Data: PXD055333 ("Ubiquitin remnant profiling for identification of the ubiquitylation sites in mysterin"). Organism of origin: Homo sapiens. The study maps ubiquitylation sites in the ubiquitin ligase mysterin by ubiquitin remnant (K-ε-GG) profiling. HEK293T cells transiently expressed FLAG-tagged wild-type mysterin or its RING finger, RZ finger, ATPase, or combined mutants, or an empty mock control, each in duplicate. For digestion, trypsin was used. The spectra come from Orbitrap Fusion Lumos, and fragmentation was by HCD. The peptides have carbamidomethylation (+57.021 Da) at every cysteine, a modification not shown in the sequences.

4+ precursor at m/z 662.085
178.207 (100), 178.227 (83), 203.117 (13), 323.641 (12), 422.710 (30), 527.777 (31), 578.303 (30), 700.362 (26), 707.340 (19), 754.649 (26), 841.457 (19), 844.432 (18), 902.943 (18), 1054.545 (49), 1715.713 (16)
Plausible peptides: {"GSNVK[GG]GAIFEEMLTPLHMSQSVR": 0.90}
Molecular formula: C113H185N33O36S2; Bonds covered: 5 of 22; Organism: Homo sapiens; Precursor neutral mass: 2644.311 Da
Fragment matches: 422.71 (y7 2+), 527.78 (y9 2+), 578.30 (y10 2+), 700.36 (y12 2+), 841.46 (b8), 902.94 (y15 2+), 1054.55 (y9)